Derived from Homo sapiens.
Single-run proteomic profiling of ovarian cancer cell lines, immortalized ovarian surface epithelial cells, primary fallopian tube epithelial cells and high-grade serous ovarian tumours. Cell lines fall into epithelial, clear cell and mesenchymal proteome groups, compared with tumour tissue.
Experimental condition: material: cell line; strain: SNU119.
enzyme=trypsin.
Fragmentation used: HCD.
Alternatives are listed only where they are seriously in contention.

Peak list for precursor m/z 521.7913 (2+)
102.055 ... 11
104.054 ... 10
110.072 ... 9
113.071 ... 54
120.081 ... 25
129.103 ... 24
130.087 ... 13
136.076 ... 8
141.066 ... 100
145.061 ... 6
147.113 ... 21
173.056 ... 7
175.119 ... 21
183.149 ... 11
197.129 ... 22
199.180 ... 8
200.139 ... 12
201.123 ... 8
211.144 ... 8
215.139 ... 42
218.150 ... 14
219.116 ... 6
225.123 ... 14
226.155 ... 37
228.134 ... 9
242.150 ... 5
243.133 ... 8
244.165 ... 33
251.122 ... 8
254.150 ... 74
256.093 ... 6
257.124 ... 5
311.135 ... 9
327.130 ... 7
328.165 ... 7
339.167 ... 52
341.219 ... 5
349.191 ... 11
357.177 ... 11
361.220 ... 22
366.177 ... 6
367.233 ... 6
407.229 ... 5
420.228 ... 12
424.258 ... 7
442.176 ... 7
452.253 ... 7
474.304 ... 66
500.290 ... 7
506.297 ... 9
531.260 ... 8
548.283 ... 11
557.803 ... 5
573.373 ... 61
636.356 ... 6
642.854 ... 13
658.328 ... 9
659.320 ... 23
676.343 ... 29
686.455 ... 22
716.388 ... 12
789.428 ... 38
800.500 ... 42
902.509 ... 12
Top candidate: (+43.01)-PLIQQAMAK (0.99)
PTMs: carbamylation on the N-terminus; Formula: C45H79N13O13S; Calculated mass: 1041.5641 Da; Matched intensity: 45%; Backbone bonds with an ion: 8 of 8; Protein: Pre-mRNA-processing-splicing factor 8 (PRPF8, Q6P2Q9); Protein positions: 1724-1732; Order not fixed by the main ion series: none
Labelled peaks: 141.066 b1; 254.150 b2; 113.071 a1; 789.428 y7; 226.155 a2; 676.343 y6; 129.103 y1-H2O; 659.320 y6-NH3; 147.113 y1; 218.150 y2; 130.087 y1-NH3; 200.139 y2-H2O; 420.228 y4; 902.509 y8; 349.191 y3; 548.283 y5; 104.054 Imm-M; 531.260 y5-NH3; 201.123 y2-NH3; 367.233 b3; 257.124 internal-QQ; 242.150 internal-IQ